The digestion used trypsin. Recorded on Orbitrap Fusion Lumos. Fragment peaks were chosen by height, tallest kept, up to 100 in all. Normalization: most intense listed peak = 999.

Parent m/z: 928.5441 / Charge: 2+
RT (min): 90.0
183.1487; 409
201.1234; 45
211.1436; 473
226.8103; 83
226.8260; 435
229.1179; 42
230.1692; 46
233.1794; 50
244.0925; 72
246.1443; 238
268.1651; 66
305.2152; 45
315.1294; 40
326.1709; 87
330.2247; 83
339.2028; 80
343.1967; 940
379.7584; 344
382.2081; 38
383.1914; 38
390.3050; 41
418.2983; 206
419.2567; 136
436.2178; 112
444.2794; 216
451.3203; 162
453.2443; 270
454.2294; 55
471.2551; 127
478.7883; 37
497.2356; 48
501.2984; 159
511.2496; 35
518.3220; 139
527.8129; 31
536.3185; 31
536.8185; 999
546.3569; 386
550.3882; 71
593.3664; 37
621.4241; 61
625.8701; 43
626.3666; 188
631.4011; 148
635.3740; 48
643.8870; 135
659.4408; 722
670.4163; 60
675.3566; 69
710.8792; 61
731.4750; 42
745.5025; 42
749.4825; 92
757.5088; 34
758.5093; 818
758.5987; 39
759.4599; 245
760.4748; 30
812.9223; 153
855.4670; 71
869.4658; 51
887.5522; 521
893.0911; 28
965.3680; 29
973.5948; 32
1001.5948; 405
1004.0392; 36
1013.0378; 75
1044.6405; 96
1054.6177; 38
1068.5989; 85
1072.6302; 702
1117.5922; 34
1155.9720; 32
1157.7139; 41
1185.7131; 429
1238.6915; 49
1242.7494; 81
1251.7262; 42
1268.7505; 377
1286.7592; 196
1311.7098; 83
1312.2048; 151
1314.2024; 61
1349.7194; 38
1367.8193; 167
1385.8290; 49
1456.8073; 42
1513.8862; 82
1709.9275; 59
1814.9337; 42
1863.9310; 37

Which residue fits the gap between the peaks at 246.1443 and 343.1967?
The spacing of 97.0524 matches proline (P), whose residue mass is 97.0528.

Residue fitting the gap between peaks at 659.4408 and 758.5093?
The gap comes to 99.0685. The residue that fits is valine (V), residue mass 99.0684.

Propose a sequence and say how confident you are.
[+304.2071]-LQLVENALTVQPLN
Confidence in the match: firm
Alternative assignments: none in contention

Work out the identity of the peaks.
{"PL-CO internal": 183.15, "TV internal": 201.12, "PL internal": 211.14, "y2-NH3": 229.12, "EN internal": 244.09, "y2": 246.14, "intact tag": 305.22, "ENA internal": 315.13, "y3-NH3": 326.17, "QPL internal": 339.20, "y3": 343.20, "a1": 390.31, "b1": 418.30, "y4-H2O": 453.24, "y4-NH3": 454.23, "y4": 471.26, "b2": 546.36, "b3": 659.44, "b4": 758.51, "b5": 887.55, "a6": 973.59, "b6": 1001.59, "a7": 1044.64, "b7-H2O": 1054.62, "b7": 1072.63, "a8": 1157.71, "b8": 1185.71, "b9-H2O": 1268.75, "b9": 1286.76, "b10-H2O": 1367.82, "b10": 1385.83, "b11": 1513.89}

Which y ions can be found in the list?
y2, y3 and y4.

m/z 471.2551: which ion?
m/z 471.2551 is labelled y4, which refers to the last 4 residues (QPLN), charge 1+.